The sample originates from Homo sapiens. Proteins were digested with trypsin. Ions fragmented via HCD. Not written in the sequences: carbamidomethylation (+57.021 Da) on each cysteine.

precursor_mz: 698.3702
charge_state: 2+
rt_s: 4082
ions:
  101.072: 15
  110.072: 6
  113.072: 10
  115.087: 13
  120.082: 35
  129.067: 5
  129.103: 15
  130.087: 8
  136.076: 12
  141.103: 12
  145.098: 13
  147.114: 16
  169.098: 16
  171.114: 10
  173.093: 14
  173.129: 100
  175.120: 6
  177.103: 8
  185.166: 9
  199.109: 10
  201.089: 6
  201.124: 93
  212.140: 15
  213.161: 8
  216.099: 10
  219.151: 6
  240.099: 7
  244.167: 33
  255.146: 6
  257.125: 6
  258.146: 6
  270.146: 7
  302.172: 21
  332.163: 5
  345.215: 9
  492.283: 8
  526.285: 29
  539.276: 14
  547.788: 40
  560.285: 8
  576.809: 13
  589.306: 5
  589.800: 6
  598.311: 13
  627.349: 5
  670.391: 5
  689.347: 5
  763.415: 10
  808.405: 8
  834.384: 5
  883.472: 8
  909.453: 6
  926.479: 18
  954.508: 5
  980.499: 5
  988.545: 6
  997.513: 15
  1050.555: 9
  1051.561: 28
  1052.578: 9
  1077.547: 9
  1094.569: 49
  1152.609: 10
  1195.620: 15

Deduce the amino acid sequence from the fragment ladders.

The precursor m/z of 698.3702 at charge 2+ translates to a neutral mass of 1394.726 Da.

y-ion ladder, read starting at the C-terminus, from H2O plus a proton (19.018):
y1 147.114: +128.096 = K
y2 244.167: +97.053 = P
y3 345.215: +101.048 = T
y4 492.283: +147.068 = F
y6 763.415: +271.132 = possibly D + R (order not shown)
y7 926.479: +163.064 = Y
y8 997.513: +71.034 = A
y9 1094.569: +97.056 = P
y10 1195.620: +101.051 = T
End of the y ladder to MH+: 200.11 = possibly L/I + S, or T + V (order not shown)

Reading the b ions from the N-terminus, with a proton (1.007) as the start:
b2 201.124: +200.117 = possibly L/I + S, or T + V (order not shown)
b3 302.172: +101.048 = T

Sequence with mass gaps: <200.117>TPAY<271.132>FTPK.

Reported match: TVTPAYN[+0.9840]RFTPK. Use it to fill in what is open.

TV weighs 200.116, for the gap of 200.117.
N[+0.9840]R weighs 271.128, for the gap of 271.132.
The whole peptide comes to 1394.719 Da, against 1394.726 measured.

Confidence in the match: 0.98
Labelled peaks: 147.114 = y1; 244.167 = y2; 345.215 = y3; 492.283 = y4; 763.415 = y6; 926.479 = y7; 997.513 = y8; 1094.569 = y9; 547.788 = y9(2+); 1195.620 = y10; 598.311 = y10(2+); 201.124 = b2; 302.172 = b3; 129.103 = y1-H2O; 130.087 = y1-NH3; 909.453 = y7-NH3; 1077.547 = y9-NH3; 539.276 = y9-NH3(2+); 589.306 = y10-H2O(2+); 589.800 = y10-NH3(2+); 173.129 = a2; 141.103 = int(PA-CO); 169.098 = int(PA); 171.114 = int(TP-CO); 199.109 = int(TP); 270.146 = int(TPA); 332.163 = int(PAY); 120.082 = immonium F; 136.076 = immonium Y